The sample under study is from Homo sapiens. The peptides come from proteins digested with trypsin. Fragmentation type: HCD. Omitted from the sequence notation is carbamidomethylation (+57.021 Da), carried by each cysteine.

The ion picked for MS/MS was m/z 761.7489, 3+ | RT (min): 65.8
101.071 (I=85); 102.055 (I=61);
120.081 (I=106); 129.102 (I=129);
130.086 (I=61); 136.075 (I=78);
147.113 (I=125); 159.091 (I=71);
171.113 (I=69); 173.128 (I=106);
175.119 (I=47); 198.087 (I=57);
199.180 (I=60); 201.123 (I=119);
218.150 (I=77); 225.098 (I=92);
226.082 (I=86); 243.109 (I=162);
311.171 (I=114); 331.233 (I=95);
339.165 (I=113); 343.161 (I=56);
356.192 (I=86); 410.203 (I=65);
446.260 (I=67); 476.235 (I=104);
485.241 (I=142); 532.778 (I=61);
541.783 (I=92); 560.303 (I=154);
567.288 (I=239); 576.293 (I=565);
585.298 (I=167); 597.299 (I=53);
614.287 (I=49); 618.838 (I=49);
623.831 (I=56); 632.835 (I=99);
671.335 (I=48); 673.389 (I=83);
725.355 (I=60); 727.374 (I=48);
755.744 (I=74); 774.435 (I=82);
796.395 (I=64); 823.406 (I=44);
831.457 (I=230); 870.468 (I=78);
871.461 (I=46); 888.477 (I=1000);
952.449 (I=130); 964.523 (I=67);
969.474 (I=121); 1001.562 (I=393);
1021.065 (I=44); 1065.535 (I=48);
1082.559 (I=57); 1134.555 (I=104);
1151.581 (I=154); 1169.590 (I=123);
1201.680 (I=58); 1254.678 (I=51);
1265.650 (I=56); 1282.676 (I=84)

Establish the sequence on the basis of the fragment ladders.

A neutral mass of 2282.225 Da follows from the precursor at m/z 761.7489 with charge 3+.

y series, C-terminal end first, starting from the mass of water plus a proton (19.018):
y1 147.113: +128.095 = K
y2 218.150: +71.037 = A
y3 331.233: +113.083 = L/I
y4 446.260: +115.027 = D
y5 560.303: +114.043 = N
y6 673.389: +113.086 = L/I
y7 774.435: +101.046 = T
y8 831.457: +57.022 = G
y9 888.477: +57.020 = G
y10 1001.562: +113.085 = L/I
y12 1201.680: +200.118 = a gap that could be L/I + S, or T + V
Last y ion to MH+: 1081.55 = a stretch of undetermined residues

Start at 1.007 (a proton) and follow the b series from the N-terminus:
b2 243.109: +242.102 = a gap that could be N + Q
b3 356.192: +113.083 = L/I
b ion 969.474: +613.282 = a stretch of undetermined residues
b ion 1082.559: +113.085 = L/I
b ion 1169.590: +87.031 = S
b ion 1282.676: +113.086 = L/I

These steps get as far as (242.102 Da)L(613.282 Da)LSLLGGTLNDLAK, leaving the gaps open. Leu and Ile weigh the same, so both are written L.

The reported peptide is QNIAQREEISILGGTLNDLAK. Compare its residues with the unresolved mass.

The gap of 242.102 is QN, calculated 242.102.
The gap of 613.282 is AQREE, calculated 613.282.
Calculated mass 2282.223 Da; observed 2282.225 Da.

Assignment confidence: confident
Explained peaks: y(1) +K (147.113) | y(2) +A (218.150) | y(3) +L (331.233) | y(4) +D (446.260) | y(5) +N (560.303) | y(6) +L (673.389) | y(7) +T (774.435) | y(8) +G (831.457) | y(9) +G (888.477) | y(10) +L (1001.562) | y(12) +SI (1201.680) | y(18)++ (964.523) | y(19)++ +I (1021.065) | b(2) +QN (243.109) | b(3) +I (356.192) | b(8) (969.474) | b(8)++ (485.241) | b(9) +I (1082.559) | b(9)++ (541.783) | b(10) +S (1169.590) | b(10)++ (585.298) | b(11) +I (1282.676) | y(1)-H2O (129.102) | y(1)-NH3 (130.086) | y(2)-NH3 (201.123) | y(9)-H2O (870.468) | b(2)-H2O (225.098) | b(2)-NH3 (226.082) | b(3)-NH3 (339.165) | b(4)-NH3 (410.203) | b(7)-NH3 (823.406) | b(8)-NH3 (952.449) | b(8)-H2O++ (476.235) | b(9)-NH3 (1065.535) | b(9)-H2O++ (532.778) | b(10)-H2O (1151.581) | b(10)-H2O++ (576.293) | b(11)-NH3 (1265.650) | b(11)-H2O++ (632.835) | a(1) (101.071) | a(11) (1254.678) | parent-H2O+++ (755.744) | int. LG (171.113) | int. LND (343.161) | imm. E (102.055)